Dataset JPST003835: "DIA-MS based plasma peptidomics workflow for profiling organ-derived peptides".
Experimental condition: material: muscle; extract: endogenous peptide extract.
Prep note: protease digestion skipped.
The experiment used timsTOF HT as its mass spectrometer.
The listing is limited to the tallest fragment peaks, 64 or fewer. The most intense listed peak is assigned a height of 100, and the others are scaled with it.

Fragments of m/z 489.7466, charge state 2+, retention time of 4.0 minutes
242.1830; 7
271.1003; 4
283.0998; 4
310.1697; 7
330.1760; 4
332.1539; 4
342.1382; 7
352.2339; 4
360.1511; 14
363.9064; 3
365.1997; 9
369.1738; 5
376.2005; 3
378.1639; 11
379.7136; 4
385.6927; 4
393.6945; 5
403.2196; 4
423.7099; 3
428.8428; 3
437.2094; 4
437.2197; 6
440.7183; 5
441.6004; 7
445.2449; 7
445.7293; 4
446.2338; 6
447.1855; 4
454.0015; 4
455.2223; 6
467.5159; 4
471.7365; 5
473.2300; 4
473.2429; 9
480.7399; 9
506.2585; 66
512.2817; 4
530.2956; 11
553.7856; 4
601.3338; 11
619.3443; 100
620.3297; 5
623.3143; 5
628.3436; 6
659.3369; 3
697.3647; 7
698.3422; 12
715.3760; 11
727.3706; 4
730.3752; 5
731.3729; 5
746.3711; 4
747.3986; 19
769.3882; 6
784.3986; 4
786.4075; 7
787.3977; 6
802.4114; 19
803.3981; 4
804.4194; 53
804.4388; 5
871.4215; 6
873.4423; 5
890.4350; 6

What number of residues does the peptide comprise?
It contains 11 residues.

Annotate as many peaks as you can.
y5	378.1639
y6 +K	506.2585
y7 +L	619.3443
y7++	310.1697
y8 +Q	747.3986
y9 +G	804.4194
y10++ +S	446.2338
b4	360.1511
b5 +L	473.2300
b6 +K	601.3338
b9 +SGG	802.4114
y8-NH3	730.3752
y8-H2O++	365.1997
y9-H2O	786.4075
y9-NH3	787.3977
y10-H2O	873.4423
y10-H2O++	437.2197
b4-H2O	342.1382
b5-H2O	455.2223
b8-H2O	727.3706
b9-H2O	784.3986
b10-H2O	871.4215
a5	445.2449
parent-H2O++	480.7399
internal KSGG	330.1760

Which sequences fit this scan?
SSGQLKSGGSA
Confidence: confident, 99%

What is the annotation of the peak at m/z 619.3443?
The peak at m/z 619.3443 is y7: the last 7 residues (LKSGGSA), charge 1+.

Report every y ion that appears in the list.
y5, y6, y7, y8, y9 and y10.

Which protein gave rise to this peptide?
Svs2 protein (Semg1, Q3B802), residues 120 to 130 (other genes whose proteins hold it: 1).

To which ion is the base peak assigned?
Peak at m/z 619.3443, assigned y7: the last 7 residues (LKSGGSA), charge 1+.